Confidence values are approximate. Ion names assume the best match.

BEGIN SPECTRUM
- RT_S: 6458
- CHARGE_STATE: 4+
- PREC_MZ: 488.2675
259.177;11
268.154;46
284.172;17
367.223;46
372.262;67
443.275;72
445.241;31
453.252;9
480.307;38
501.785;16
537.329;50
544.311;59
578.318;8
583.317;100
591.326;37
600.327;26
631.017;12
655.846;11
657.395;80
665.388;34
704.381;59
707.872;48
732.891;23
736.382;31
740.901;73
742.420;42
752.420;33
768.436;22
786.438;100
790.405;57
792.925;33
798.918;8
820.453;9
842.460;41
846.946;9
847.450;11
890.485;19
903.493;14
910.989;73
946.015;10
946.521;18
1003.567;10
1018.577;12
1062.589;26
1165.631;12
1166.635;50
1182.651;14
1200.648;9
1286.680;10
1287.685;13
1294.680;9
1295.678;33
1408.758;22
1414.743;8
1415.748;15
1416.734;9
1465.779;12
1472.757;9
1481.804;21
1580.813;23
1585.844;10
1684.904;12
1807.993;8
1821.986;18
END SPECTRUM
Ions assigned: y2 284.172, y7 768.436, y9 1018.577, y16 1821.986, z2 268.154, z3 367.223, z4 480.307, z5 537.329, z6 665.388, z7 752.420, z8^2 445.241, z9^2 501.785, z10 1165.631, z10^2 583.317, z11 1294.680, z12^2 704.381, z13^2 732.891, z14^2 790.405, z15^2 846.946, z16^2 903.493, c2 259.177, c3 372.262, c5 544.311, c6 657.395, c7 786.438, c9 1062.589, c10^2 600.327, c11 1286.680, c12 1414.743, c12^2 707.872, c13^2 736.382, c14^2 792.925, c15^2 842.460, c16^2 910.989, z8+H 890.485, z9+H 1003.567, z10+H 1166.635, z11+H 1295.678, z12+H 1408.758, z13+H 1465.779, z14+H 1580.813, z15^2 M+1 847.450, c11 M+1 1287.685
Proposed sequence: QLIDGLEYLHSQGIVHK
Confidence: 0.99
Calculated monoisotopic mass: 1949.0371 Da
Precursor neutral mass: 1949.041 Da
Residues the ladder does not order: none

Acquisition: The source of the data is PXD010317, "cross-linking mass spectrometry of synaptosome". The sample was taken from Mus musculus. The digest was prepared with trypsin. Fragmentation: ETD; instrument: LTQ Orbitrap Elite.